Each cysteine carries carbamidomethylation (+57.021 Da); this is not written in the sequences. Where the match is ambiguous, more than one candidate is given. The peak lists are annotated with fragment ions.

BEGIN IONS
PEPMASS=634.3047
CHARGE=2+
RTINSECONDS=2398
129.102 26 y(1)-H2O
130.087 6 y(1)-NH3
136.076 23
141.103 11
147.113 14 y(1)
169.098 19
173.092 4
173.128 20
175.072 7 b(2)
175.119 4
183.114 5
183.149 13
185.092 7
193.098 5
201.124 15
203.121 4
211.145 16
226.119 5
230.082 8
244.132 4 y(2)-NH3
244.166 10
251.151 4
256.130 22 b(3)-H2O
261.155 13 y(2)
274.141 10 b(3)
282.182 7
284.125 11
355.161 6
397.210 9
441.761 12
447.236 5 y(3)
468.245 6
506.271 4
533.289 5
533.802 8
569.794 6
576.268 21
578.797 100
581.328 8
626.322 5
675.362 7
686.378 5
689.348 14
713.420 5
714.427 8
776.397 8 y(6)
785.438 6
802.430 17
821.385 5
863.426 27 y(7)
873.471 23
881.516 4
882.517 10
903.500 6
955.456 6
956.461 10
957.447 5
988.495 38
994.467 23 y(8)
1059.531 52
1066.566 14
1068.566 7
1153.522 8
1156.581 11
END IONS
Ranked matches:
1) SSVMSTVEWNK (high)
Mass error: +2.7 ppm | Share of listed intensity explained: 20% | Backbone bonds with an ion: 7 of 10 | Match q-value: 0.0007 | From protein: eIF5-mimic protein 2 (Bzw1, Q9CQC6) | Location: 298-308 | Observed mass: 1266.595 Da

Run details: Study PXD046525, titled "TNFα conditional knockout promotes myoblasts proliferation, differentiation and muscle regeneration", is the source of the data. Taxon: Mus musculus. Recorded for this sample: material: primary myoblasts; genotype: floxed control (Tnf flox); time: 2 days differentiation; extract: cytoplasmic protein fraction. Cleaved with trypsin. How were the spectra acquired? On Orbitrap Exploris 480, using HCD.